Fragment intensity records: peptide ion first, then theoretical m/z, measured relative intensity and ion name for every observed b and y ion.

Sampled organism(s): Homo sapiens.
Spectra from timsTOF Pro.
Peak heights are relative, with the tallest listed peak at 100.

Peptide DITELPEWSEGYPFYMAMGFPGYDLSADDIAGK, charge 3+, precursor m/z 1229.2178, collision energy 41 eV
#1 (330.166,45) = b3
#2 (388.255,45) = y4
#3 (459.209,28) = b4
#4 (503.282,37) = y5
#5 (572.293,44) = b5
#6 (618.309,37) = y6
#7 (661.317,100) = y13++
#8 (669.345,50) = b6
#9 (689.346,14) = y7
#10 (734.851,80) = y14++
#11 (763.362,55) = y15++
#12 (776.378,32) = y8
#13 (798.388,28) = b7
#14 (828.882,63) = y16++
#15 (889.463,28) = y9
#16 (929.921,53) = y18++
#17 (984.467,28) = b8
#18 (1004.490,23) = y10
#19 (1011.453,34) = y19++
#20 (1071.499,40) = b9
#21 (1133.513,53) = y21++
#22 (1167.553,27) = y11
#23 (1224.574,36) = y12
#24 (1321.627,39) = y13
#25 (1351.593,37) = y25++
#26 (1420.627,18) = b12
#27 (1525.717,11) = y15
#28 (1557.680,24) = y28++

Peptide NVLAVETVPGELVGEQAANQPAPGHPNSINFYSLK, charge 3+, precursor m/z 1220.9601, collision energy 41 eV
#1 (398.240,33) = b4
#2 (497.308,86) = b5
#3 (510.292,80) = y4
#4 (626.351,58) = b6
#5 (727.398,45) = b7
#6 (771.404,23) = y6
#7 (821.423,100) = y15++
#8 (826.467,61) = b8
#9 (923.520,25) = b9
#10 (1142.061,53) = y21++
#11 (1321.736,43) = b13
#12 (1418.207,39) = y27++

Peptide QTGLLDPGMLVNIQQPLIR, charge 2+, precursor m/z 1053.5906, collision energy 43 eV
#1 (230.114,77) = b2
#2 (498.340,100) = y4
#3 (513.303,48) = b5
#4 (626.398,60) = y5
#5 (628.330,60) = b6
#6 (754.457,40) = y6
#7 (913.445,56) = b9
#8 (981.584,53) = y8
#9 (1080.652,49) = y9
#10 (1478.851,41) = y13

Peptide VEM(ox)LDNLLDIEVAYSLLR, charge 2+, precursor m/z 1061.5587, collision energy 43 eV
#1 (288.203,100) = y2
#2 (401.287,50) = y3
#3 (488.319,70) = y4
#4 (489.238,58) = b4
#5 (604.265,67) = b5
#6 (651.382,36) = y5
#7 (718.308,64) = b6
#8 (722.420,36) = y6
#9 (821.488,71) = y7
#10 (831.392,36) = b7
#11 (944.476,41) = b8
#12 (950.531,35) = y8
#13 (1059.503,47) = b9
#14 (1063.615,59) = y9
#15 (1172.587,33) = b10
#16 (1178.642,35) = y10
#17 (1291.726,37) = y11
#18 (1400.698,44) = b12
#19 (1404.810,81) = y12
#20 (1471.735,45) = b13

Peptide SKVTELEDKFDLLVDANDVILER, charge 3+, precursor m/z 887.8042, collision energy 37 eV
#1 (315.203,44) = b3
#2 (416.250,49) = b4
#3 (530.330,60) = y4
#4 (545.293,6) = b5
#5 (572.304,71) = y10++
#6 (628.846,84) = y11++
#7 (629.398,12) = y5
#8 (646.822,56) = b11++
#9 (658.377,25) = b6
#10 (703.364,58) = b12++
#11 (759.906,50) = b13++
#12 (787.420,52) = b7
#13 (809.440,60) = b14++
#14 (858.468,33) = y7
#15 (866.954,100) = b15++
#16 (929.505,47) = y8
#17 (1044.532,67) = y9
#18 (1123.581,52) = y19++
#19 (1143.600,39) = y10
#20 (1174.105,33) = y20++
#21 (1179.626,34) = b21++
#22 (1223.639,53) = y21++
#23 (1256.684,6) = y11

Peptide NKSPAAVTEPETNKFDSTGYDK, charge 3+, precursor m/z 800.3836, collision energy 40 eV
#1 (214.119,84) = b4++
#2 (285.156,38) = b6++
#3 (427.230,63) = b4
#4 (498.261,49) = b10++
#5 (498.267,100) = b5
#6 (569.304,74) = b6
#7 (734.376,19) = b14++
#8 (898.463,32) = b9
#9 (915.923,47) = y16++
#10 (951.442,38) = y17++
#11 (986.960,32) = y18++
#12 (987.974,61) = b19++
#13 (1035.487,50) = y19++

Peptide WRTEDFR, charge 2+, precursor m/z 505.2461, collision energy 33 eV
#1 (322.187,100) = y2
#2 (437.214,83) = y3
#3 (566.257,69) = y4
#4 (573.278,98) = b4
#5 (667.305,73) = y5
#6 (688.305,67) = b5

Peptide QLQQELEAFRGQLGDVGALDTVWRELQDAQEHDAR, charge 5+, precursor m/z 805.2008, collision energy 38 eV
#1 (246.156,90) = y2
#2 (370.208,66) = b3
#3 (471.207,80) = y8++
#4 (498.242,71) = y4
#5 (498.267,45) = b4
#6 (622.325,100) = b10++
#7 (627.284,74) = y5
#8 (627.310,45) = b5
#9 (740.394,93) = b6
#10 (826.380,58) = y7
#11 (827.390,69) = y13++
#12 (857.431,60) = b15++
#13 (869.436,65) = b7
#14 (941.407,15) = y8
#15 (984.962,86) = y16++
#16 (1041.504,97) = y17++
#17 (1105.533,85) = y19++
#18 (1577.277,7) = y28++

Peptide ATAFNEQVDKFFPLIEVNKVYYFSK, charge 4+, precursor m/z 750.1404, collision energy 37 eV
#1 (234.145,92) = y2
#2 (381.213,98) = y3
#3 (544.277,68) = y4
#4 (634.283,51) = b6
#5 (638.832,47) = y10++
#6 (695.374,100) = y11++
#7 (707.340,72) = y5
#8 (800.443,55) = y13++
#9 (806.408,59) = y6
#10 (873.977,73) = y14++
#11 (934.503,71) = y7
#12 (947.511,92) = y15++
#13 (1147.615,40) = y9
#14 (1276.657,59) = y10

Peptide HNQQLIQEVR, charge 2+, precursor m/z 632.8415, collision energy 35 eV
#1 (252.109,100) = b2
#2 (508.226,58) = b4
#3 (621.310,48) = b5
#4 (644.373,84) = y5
#5 (734.394,68) = b6
#6 (757.457,11) = y6
#7 (885.515,47) = y7
#8 (991.496,82) = b8
#9 (1013.574,69) = y8
#10 (1127.617,65) = y9